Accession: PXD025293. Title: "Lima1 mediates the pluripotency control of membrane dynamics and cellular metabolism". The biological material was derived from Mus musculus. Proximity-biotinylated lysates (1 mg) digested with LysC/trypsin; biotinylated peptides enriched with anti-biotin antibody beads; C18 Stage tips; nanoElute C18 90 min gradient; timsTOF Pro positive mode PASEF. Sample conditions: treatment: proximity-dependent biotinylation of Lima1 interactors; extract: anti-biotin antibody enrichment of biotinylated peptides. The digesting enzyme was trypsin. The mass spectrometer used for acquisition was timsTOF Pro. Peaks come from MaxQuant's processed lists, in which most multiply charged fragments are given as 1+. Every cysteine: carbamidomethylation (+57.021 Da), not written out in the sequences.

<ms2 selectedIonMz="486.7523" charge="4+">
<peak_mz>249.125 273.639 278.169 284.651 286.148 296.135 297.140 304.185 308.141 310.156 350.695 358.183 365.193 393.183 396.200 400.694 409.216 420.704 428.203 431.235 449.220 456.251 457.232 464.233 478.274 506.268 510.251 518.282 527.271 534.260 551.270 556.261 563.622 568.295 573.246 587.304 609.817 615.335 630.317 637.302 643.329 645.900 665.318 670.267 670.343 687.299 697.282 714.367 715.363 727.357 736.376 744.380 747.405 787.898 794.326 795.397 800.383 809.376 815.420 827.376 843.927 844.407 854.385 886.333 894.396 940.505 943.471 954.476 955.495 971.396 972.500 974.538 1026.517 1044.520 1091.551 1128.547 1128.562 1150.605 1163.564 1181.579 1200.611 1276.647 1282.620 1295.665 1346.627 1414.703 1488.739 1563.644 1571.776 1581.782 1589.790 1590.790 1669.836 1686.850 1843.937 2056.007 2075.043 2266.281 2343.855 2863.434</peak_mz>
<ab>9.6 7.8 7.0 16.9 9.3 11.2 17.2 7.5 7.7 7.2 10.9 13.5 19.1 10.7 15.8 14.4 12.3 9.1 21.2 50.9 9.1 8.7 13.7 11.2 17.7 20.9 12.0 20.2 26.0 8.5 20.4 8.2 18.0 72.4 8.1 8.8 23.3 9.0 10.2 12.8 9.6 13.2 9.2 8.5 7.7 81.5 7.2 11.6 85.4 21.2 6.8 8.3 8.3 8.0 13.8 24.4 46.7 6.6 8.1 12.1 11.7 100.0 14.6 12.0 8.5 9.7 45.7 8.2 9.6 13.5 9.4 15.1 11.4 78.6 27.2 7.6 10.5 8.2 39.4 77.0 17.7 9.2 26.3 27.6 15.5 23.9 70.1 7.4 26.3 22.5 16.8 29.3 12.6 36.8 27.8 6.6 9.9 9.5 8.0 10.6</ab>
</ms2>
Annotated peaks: y4 2+ = 284.651; y2-NH3 = 286.148; internal TGH = 296.135; y5 2+ = 358.183; internal TGHL = 409.216; y3 = 431.235; b5 = 456.251; internal PTGHL = 506.268; y4-NH3 = 551.270; y4 = 568.295; internal PTGHLH = 643.329; y5 = 715.363; y13 2+ = 795.397; y6-NH3 = 827.376; y14 2+ = 843.927; y6 = 844.407; y7 = 943.471; precursor 2+ = 972.500; y8-H2O = 1026.517; y8 = 1044.520; y9-H2O = 1163.564; y9 = 1181.579; y10-H2O = 1276.647; y11-NH3 = 1414.703; y12 = 1488.739; y13-H2O = 1571.776; y13 = 1589.790; y13 M+1 = 1590.790; y14-NH3 = 1669.836; y14 = 1686.850
Assignment: SVAPTGHLHTVEFHQQR
Match probability: 0.99
Other candidates: none
Modified residues: none | Calculated monoisotopic mass: 1942.9762 Da | Mass error: +2.0 ppm | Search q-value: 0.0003 | Taxon: Mus musculus | Precursor neutral mass: 1942.980 Da | Order taken from the database: S1-A3, G6-L8, Q15-R17